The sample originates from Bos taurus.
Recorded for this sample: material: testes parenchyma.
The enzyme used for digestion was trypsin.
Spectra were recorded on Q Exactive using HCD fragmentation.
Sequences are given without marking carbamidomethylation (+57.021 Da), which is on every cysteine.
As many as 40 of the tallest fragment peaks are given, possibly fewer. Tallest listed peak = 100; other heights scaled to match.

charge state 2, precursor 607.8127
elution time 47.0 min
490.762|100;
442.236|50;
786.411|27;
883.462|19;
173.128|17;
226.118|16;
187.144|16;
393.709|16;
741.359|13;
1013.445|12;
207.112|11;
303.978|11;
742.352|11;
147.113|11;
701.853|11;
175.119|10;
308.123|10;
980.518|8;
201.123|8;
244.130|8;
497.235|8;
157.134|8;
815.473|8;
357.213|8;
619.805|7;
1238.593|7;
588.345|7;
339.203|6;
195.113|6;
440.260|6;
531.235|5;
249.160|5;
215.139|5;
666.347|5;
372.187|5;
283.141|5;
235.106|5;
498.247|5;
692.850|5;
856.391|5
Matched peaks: 175.119 [y1 +R] | 786.411 [y8] | 393.709 [y8^2+] | 883.462 [y9 +P] | 442.236 [y9^2+] | 980.518 [y10 +P] | 490.762 [y10^2+] | 235.106 [b2 +SF] | 741.359 [b8] | 207.112 [a2] | 195.113 [internal PP]
Top hit: SFPPPGSAEGLR
How sure: 0.90
Modified residues: none; Formula: C54H83N15O17; Precursor mass error: +1.4 ppm; Intensity explained: 52%; Bonds covered: 5 of 11; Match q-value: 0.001; From protein: Methylosome subunit pICln (CLNS1A, Q1LZ90); Location: 6-17; Organism: Bos taurus